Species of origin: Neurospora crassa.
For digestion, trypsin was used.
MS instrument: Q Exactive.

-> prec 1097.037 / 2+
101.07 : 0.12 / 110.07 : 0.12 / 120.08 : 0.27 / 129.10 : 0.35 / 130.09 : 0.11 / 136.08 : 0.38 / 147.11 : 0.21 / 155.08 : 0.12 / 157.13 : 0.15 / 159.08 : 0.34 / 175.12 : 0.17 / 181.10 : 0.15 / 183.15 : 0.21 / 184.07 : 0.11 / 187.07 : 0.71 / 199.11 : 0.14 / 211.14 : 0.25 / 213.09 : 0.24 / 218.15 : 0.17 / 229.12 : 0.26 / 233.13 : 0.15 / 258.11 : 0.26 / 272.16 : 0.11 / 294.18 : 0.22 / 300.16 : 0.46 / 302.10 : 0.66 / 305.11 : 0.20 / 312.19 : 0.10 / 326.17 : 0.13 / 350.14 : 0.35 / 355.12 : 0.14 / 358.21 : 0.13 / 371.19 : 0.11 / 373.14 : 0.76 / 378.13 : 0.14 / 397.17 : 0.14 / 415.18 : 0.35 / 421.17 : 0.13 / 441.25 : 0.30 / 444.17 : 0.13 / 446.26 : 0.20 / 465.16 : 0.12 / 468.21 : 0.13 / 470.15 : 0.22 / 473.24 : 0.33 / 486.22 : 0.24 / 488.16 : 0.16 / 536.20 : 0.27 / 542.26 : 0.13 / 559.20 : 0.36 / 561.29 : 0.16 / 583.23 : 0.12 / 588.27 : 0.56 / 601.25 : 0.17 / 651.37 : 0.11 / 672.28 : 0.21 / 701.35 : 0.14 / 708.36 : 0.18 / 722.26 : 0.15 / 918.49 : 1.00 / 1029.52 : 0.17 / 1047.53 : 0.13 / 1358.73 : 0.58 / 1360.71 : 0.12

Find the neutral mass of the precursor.
Computed: 2192.059 Da. Method: (m/z − 1.00728) × 2.

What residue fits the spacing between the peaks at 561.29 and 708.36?
That is a gap of 147.07, so it matches phenylalanine (F) (residue mass 147.07).

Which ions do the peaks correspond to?
imm. F at 120.08 | y1-H2O at 129.10 | y1-NH3 at 130.09 | imm. Y at 136.08 | y1 at 147.11 | a2 at 159.08 | int PT-H2O at 181.10 | int PL-CO at 183.15 | b2 at 187.07 | int PT at 199.11 | int PL at 211.14 | y2 at 218.15 | int ID at 229.12 | int ADA at 258.11 | a3 at 272.16 | int PTL-H2O at 294.18 | b3 at 300.16 | int DAD at 302.10 | int PTL at 312.19 | int DAY at 350.14 | int PLF at 358.21 | int AIDA at 371.19 | int DADA at 373.14 | int FDD at 378.13 | b4-H2O at 397.17 | b4 at 415.18 | int ADAY at 421.17 | y4 at 446.26 | b5-H2O at 468.21 | int PLFD at 473.24 | b5 at 486.22 | y5 at 561.29 | b6-H2O at 583.23 | int PLFDD at 588.27 | b6 at 601.25 | b7 at 672.28 | int PLFDDI at 701.35 | y6 at 708.36 | y8 at 918.49 | y9 at 1047.53 | y12 at 1358.73

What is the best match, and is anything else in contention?
1. DAIDADAYPTLEPLFDDIAK, probability 99%

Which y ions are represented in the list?
y1, y2, y4, y5, y6, y8, y9 and y12.

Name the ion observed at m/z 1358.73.
Peak m/z 1358.73 -> y12: the last 12 residues (PTLEPLFDDIAK), charge 1+.

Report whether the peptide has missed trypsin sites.
None present.

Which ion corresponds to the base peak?
At m/z 918.49 the ion is y8, which denotes the last 8 residues (PLFDDIAK), charge 1+.